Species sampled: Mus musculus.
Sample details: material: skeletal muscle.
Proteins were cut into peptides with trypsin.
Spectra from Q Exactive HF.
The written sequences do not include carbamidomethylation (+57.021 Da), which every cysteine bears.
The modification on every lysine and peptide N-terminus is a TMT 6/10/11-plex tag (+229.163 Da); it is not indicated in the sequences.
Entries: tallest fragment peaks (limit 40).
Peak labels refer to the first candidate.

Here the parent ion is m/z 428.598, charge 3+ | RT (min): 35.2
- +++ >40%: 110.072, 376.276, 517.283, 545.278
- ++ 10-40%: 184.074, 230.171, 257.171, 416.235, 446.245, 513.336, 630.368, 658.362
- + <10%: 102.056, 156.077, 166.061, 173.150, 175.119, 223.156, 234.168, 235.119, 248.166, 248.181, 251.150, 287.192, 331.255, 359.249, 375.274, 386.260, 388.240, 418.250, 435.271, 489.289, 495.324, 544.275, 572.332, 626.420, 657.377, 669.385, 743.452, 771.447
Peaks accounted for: 376.276 y1 | 513.336 y2 | 257.171 y2++ | 626.420 y3 | 287.192 b1 | 416.235 b2 | 545.278 b3 | 658.362 b4 | 771.447 b5 | 359.249 y1-NH3 | 495.324 y2-H2O | 388.240 a2 | 517.283 a3 | 630.368 a4 | 743.452 a5 | 223.156 LH-CO internal | 251.150 LH internal | 102.056 imm. E | 110.072 imm. H | 230.171 intact tag
Potential peptides:
1. GEEILHK - secure, 99%
Modifications: only the fixed ones
Formula: C52[13C]8H100N12[15N]2O16
Intensity explained: 86%
Bonds covered: 6 of 6
From protein: Nebulin (Neb, A0A571BF58)
Protein positions: 1016-1022
Observed mass: 1282.772 Da